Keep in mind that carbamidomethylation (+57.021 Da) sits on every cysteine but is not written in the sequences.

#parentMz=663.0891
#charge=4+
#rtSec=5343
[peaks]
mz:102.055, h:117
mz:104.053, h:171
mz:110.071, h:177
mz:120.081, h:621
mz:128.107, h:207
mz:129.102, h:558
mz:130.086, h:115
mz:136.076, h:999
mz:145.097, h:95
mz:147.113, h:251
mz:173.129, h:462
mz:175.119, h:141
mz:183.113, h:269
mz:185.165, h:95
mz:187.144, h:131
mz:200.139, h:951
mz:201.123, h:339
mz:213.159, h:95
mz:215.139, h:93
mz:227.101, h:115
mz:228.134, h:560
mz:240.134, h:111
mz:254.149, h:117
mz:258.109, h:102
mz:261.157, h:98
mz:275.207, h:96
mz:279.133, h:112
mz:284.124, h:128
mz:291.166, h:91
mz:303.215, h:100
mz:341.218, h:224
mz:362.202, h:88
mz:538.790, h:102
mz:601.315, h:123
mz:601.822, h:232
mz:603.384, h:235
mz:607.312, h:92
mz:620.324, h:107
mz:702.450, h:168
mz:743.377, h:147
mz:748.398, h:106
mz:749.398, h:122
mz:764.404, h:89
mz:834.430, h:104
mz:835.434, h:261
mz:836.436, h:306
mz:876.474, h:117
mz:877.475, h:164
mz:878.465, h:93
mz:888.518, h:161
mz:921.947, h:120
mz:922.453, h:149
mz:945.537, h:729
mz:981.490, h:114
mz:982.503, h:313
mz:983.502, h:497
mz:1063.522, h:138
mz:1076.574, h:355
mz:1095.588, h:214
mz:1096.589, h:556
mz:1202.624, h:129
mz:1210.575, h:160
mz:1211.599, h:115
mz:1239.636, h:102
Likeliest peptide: VTADAIVHPTGSNFYMGGEVGSAIKK
Estimated confidence: 0.90
Elemental formula: C117H185N31O37S; Calculated mass: 2648.3268 Da; Error: +0.2 ppm; Share of listed intensity explained: 49%; Backbone bonds with an ion: 10 of 25; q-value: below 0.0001; From protein: Histone H2A (DPMN_026831, A0A9D4LTB6); Precursor neutral mass: 2648.327 Da
Identified fragments: [(102.06, "E immonium"), (104.05, "M immonium"), (110.07, "H immonium"), (120.08, "F immonium"), (129.10, "y1-H2O"), (130.09, "y1-NH3"), (136.08, "Y immonium"), (147.11, "y1"), (173.13, "a2"), (183.11, "b2-H2O"), (185.17, "internal IV-CO"), (201.12, "b2"), (213.16, "internal IV"), (254.15, "b3-H2O"), (258.11, "internal ADA"), (275.21, "y2"), (538.79, "y11++"), (603.38, "y6"), (620.32, "y12++"), (702.45, "y7"), (888.52, "y9"), (921.95, "y18++"), (922.45, "y18++ iso1"), (945.54, "y10"), (981.49, "y19-H2O++"), (1076.57, "y11"), (1239.64, "y12")]

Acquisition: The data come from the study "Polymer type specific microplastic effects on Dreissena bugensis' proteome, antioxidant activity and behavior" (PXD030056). Taxon: Dreissena rostriformis bugensis. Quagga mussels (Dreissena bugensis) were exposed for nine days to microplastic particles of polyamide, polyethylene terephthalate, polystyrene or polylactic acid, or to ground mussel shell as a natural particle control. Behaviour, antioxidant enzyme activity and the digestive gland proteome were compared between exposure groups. Sample details: material: digestive gland. Cleavage enzyme: trypsin. The instrument was Q Exactive HF-X.